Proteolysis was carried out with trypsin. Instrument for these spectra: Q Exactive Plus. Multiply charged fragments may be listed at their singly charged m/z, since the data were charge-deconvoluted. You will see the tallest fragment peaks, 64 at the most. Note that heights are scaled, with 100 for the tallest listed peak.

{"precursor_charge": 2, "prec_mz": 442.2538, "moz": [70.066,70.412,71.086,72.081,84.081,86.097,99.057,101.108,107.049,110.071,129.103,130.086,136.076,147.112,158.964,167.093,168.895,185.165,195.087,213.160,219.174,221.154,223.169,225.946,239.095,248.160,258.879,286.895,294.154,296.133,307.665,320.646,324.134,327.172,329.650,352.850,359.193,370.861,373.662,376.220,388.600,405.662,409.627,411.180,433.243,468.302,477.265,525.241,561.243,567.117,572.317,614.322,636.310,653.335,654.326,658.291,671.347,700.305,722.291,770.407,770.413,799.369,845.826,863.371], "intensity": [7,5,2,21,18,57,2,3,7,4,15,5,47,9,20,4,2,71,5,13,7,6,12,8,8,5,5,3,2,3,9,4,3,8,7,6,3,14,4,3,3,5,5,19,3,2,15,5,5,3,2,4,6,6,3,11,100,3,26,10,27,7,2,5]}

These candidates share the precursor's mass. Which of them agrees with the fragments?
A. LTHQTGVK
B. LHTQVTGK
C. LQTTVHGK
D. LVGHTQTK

Choice D (LVGHTQTK).

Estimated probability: 99%
Annotated peaks:
  72.08 Imm-V
  84.08 Imm-K-NH3
  86.10 Imm-L/I
  101.11 Imm-K
  110.07 Imm-H
  129.10 y1-H2O
  130.09 y1-NH3
  147.11 y1
  167.09 internal-GH-CO
  185.17 a2
  195.09 internal-GH
  213.16 b2
  248.16 y2
  294.15 internal-VGH
  296.13 internal-GHT
  307.67 y5++
  327.17 y6-H2O++
  359.19 y3-NH3
  376.22 y3
  433.24 precursor-H2O++
  477.27 y4
  614.32 y5
  653.34 y6-H2O
  654.33 y6-NH3
  671.35 y6
  770.41 y7